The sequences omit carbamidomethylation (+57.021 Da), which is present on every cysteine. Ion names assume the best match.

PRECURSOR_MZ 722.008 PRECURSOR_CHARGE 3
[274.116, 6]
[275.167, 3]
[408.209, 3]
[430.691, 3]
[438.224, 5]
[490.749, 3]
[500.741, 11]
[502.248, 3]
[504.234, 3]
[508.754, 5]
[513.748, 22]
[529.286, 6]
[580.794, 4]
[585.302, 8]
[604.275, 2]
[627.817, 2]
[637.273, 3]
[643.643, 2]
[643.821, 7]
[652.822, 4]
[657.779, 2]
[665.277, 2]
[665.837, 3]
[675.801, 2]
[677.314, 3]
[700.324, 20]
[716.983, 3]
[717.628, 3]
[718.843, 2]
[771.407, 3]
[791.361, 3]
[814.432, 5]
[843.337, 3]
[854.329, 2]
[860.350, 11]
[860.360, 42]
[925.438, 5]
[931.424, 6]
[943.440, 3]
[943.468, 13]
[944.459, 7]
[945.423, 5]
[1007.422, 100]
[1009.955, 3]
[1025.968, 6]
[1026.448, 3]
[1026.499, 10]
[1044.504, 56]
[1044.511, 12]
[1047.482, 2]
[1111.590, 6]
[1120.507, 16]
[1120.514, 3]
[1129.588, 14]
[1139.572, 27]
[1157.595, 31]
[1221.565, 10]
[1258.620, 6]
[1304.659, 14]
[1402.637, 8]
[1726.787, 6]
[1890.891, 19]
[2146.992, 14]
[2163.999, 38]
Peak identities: 275.167: y(2); 585.302: y(4); 700.324: y(5); 860.360: y(6); 430.691: y(6)^2; 1007.422: y(7); 1120.514: y(8); 1221.565: y(9); 675.801: y(10)^2; 1890.891: y(15); 1025.968: y(16)^2; 529.286: b(4); 814.432: b(7); 943.468: b(8); 1044.511: b(9); 1157.595: b(10); 1304.659: b(11); 1726.787: b(14); 945.423: b(15)^2; 843.337: y(6)-NH3; 925.438: b(8)-H2O; 1026.499: b(9)-H2O; 513.748: b(9)-H2O^2; 1139.572: b(10)-H2O; 643.821: b(11)-H2O^2; 2163.999: parent
Sequence: LCVRPTSETLFCDFYQK
Estimated confidence: 99%
Modifications: only the fixed ones | Calculated monoisotopic mass: 2163.0129 Da | Backbone bonds with an ion: 12 of 16 | Stretches of unproven order: V3-R4, P5-S7, Q16-K17

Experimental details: Cleaved with trypsin.